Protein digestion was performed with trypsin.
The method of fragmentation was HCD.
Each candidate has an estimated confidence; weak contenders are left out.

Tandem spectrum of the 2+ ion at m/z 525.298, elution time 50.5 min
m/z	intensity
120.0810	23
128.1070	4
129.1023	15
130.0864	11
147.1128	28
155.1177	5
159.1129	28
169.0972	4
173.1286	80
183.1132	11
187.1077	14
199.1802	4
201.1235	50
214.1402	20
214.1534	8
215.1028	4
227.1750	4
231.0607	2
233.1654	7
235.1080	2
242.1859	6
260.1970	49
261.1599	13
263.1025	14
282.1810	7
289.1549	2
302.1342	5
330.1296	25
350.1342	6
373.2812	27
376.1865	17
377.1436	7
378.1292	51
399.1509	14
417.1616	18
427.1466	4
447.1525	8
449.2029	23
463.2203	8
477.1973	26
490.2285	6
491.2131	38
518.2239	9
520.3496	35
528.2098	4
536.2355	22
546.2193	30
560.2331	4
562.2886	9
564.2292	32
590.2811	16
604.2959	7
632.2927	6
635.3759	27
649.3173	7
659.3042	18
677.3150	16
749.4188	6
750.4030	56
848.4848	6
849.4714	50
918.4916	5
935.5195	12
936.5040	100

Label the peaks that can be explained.
y1 at 147.1128, y2 at 260.1970, y3 at 373.2812, y8 at 936.5040, b3 at 376.1865, b4 at 491.2131, b5 at 590.2811, b6 at 677.3150, y1-H2O at 129.1023, y1-NH3 at 130.0864, y2-H2O at 242.1859, y8-H2O at 918.4916, b6-H2O at 659.3042, a2 at 201.1235, a4 at 463.2203, a5 at 562.2886, a6 at 649.3173, DVS internal at 302.1342, DFD internal at 378.1292, FDVS internal at 449.2029, DFDV internal at 477.1973, imm F at 120.0810

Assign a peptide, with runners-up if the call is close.
LDFDVSILK
P(correct): 0.95
Could also be: none close
Probable second peptide in the scan: ISVNDFIIK (2+, m/z 524.81): y4 at 520.3496, y5 at 635.3759, y6 at 749.4188, y7 at 848.4848, y8 at 935.5195